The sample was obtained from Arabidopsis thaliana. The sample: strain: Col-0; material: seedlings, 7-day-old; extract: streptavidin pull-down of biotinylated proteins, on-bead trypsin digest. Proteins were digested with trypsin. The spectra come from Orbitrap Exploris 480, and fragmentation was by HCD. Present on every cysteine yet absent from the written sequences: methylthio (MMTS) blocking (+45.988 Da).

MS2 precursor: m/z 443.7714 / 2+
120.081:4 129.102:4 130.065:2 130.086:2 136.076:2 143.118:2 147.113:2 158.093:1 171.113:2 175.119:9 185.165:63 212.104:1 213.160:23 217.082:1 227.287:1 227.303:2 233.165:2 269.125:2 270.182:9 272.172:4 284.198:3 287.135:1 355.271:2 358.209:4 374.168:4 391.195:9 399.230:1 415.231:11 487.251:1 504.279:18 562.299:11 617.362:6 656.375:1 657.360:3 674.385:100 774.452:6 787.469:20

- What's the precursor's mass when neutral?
  By the relation M = (m/z − 1.00728) × 2, M is 885.528 Da.

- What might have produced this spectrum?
  VLGLISER
Confidence: confident

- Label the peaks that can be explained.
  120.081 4 none
129.102 4 none
130.065 2 none
130.086 2 none
136.076 2 none
143.118 2 internal-LG-CO
147.113 2 none
158.093 1 y1-NH3
171.113 2 internal-LG
175.119 9 y1
185.165 63 a2
212.104 1 none
213.160 23 b2
217.082 1 internal-SE
227.287 1 none
227.303 2 none
233.165 2 none
269.125 2 none
270.182 9 b3
272.172 4 none
284.198 3 internal-LGL
287.135 1 y2-NH3
355.271 2 none
358.209 4 none
374.168 4 y3-NH3
391.195 9 y3
399.230 1 none
415.231 11 none
487.251 1 y4-NH3
504.279 18 y4
562.299 11 none
617.362 6 y5
656.375 1 y6-H2O
657.360 3 y6-NH3
674.385 100 y6
774.452 6 none
787.469 20 y7

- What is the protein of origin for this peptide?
  Uncharacterized protein At3g06530 (At3g06530, Q9C8Z4), residues 1632 to 1639 (shared; other genes: 4).

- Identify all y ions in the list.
  y1, y3, y4, y5, y6 and y7.

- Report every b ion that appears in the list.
  b2 and b3.

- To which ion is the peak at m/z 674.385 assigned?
  The ion at m/z 674.385 is y6, corresponding to the last 6 residues (GLISER), charge 1+.